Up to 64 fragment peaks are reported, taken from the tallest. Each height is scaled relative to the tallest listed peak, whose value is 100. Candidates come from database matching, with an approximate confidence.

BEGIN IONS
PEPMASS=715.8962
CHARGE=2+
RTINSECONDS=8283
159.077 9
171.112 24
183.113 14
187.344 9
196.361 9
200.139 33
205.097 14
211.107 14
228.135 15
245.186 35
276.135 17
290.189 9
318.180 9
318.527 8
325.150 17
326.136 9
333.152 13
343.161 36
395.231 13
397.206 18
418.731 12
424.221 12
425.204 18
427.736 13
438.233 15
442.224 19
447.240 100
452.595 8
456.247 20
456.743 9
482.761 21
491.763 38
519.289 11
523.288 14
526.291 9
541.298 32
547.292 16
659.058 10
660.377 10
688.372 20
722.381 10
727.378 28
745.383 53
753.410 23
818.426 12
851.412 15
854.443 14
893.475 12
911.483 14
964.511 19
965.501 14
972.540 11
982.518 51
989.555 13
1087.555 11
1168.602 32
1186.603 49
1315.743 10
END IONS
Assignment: QVDVPTLTGAFGIL - 0.99
Modified residues: none; Formula: C66H107N15O20; Intensity explained: 46%; Bonds covered: 7 of 13; Observed mass: 1429.778 Da; Cleavage: one end was not made by the enzyme
Peak assignments: b10 982.518 | b12 1186.603 | b3 343.161 | y2 245.186 | a2 200.139 | int PTLTGA 541.298 | b12-H2O 1168.602 | b7 753.410 | b4 442.224 | b10-H2O 964.511 | b4-NH3 425.204 | int GAF 276.135 | b3-H2O 325.150 | b2 228.135 | b9 911.483 | b10-NH3 965.501 | b2-NH3 211.107 | int GAFG 333.152 | y10 989.555 | b4-H2O 424.221 | b9-H2O 893.475 | y7-H2O 660.377 | int FGI 318.180 | b3-NH3 326.136

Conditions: The sample material stems from Cricetulus griseus. Recorded for this sample: strain: CHO-K1 (monoclonal antibody producing); material: cells; medium: SFM-II; treatment: 37 °C (no shift). Enzyme: trypsin. MS/MS on Orbitrap Eclipse, fragmentation by HCD.